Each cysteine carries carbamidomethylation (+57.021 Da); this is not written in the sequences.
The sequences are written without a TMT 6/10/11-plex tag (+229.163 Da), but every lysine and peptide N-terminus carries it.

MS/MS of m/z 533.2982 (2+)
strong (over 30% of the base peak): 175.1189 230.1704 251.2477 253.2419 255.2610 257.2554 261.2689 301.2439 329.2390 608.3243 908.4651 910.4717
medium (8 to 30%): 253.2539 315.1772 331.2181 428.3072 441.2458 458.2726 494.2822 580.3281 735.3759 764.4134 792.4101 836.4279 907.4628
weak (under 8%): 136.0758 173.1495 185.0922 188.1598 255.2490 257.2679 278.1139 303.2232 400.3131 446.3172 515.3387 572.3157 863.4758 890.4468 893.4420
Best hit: TYNPSVR (0.99)
Mods: only the fixed ones | Elemental formula: C44[13C]4H77N12[15N]O14 | Backbone bonds with an ion: 5 of 6 | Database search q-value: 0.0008 | From protein: Cilia- and flagella-associated protein 161 (MGAL_10B009340, A0A8B6F3H7) | Residues: 5-11 | Observed mass: 1064.582 Da | Order not fixed by the main ion series: P4-S5
Explained peaks:
| m/z | ion |
|---|---|
| 175.1189 | y1 |
| 458.2726 | y4 |
| 572.3157 | y5 |
| 735.3759 | y6 |
| 331.2181 | b1 |
| 494.2822 | b2 |
| 608.3243 | b3 |
| 792.4101 | b5 |
| 441.2458 | y4-17 |
| 303.2232 | a1 |
| 580.3281 | a3 |
| 764.4134 | a5 |
| 136.0758 | immonium Y |
| 230.1704 | tag ion |

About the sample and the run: The sample derives from Mytilus galloprovincialis. The sample: run type: fraction series; material: gills; mixed conditions: control, solvent control (acetone) and TDCPP 10 µg/L at 7 and 28 days; extract: high pH reversed-phase peptide fraction; fraction: fraction 3. Enzyme: trypsin. Measured on LTQ Orbitrap Elite.